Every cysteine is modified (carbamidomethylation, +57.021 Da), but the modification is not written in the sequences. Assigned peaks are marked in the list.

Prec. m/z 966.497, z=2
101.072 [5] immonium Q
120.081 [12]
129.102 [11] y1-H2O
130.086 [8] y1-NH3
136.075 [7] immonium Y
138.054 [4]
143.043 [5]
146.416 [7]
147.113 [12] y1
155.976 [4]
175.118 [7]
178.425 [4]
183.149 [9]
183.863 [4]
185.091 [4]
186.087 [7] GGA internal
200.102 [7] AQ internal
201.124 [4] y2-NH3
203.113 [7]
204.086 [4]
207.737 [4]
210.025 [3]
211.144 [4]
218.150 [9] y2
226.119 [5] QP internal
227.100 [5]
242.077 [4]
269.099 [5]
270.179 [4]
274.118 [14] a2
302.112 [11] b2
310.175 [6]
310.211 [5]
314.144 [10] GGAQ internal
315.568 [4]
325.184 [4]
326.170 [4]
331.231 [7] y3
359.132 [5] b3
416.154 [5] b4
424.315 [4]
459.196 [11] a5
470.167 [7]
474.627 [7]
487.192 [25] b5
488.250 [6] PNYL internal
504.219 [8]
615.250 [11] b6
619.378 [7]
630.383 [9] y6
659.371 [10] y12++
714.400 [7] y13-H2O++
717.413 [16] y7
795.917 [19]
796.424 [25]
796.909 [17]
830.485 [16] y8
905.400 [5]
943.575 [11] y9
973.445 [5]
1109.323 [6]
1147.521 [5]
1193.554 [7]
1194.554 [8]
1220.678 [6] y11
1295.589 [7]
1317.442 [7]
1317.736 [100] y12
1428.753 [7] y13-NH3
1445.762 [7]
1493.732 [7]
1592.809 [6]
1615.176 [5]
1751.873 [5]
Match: DWGGAQPNYLLSGLEIAK
Reliability: 0.99
PTMs: none

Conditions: This sample is of Marchantia polymorpha origin. The proteins were cleaved with trypsin. Fragment spectra were generated by HCD and measured on Q Exactive Plus.